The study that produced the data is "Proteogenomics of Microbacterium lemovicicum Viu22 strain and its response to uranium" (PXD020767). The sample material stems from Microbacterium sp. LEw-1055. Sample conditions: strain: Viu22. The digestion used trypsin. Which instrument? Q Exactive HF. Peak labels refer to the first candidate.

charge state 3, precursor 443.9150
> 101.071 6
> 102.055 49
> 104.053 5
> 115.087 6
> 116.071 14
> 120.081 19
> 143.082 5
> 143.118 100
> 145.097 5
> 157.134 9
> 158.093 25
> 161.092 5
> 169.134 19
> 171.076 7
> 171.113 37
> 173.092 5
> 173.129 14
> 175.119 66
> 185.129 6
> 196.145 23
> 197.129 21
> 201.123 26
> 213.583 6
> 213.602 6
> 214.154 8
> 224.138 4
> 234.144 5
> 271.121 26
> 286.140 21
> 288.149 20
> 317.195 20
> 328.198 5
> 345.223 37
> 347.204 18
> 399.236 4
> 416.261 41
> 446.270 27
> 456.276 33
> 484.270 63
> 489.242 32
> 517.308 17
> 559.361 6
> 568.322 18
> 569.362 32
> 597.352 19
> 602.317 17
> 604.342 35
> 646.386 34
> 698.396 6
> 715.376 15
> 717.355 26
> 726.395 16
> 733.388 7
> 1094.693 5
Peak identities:
102.055  imm E
104.053  imm M
158.093  y1-NH3
175.119  y1
271.121  b2-NH3
288.149  b2
328.198  y3-NH3
345.223  y3
399.236  y4-NH3
416.261  y4
456.276  a4
484.270  b4
517.308  y5
569.362  a5
597.352  b5
604.342  y6
698.396  a6
715.376  y7-H2O
726.395  b6
733.388  y7
Match: MRPVIESTAGIR
Certainty: 0.99
Modified residues: none; Theoretical neutral mass: 1328.7235 Da; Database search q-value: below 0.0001; Neutral mass: 1328.723 Da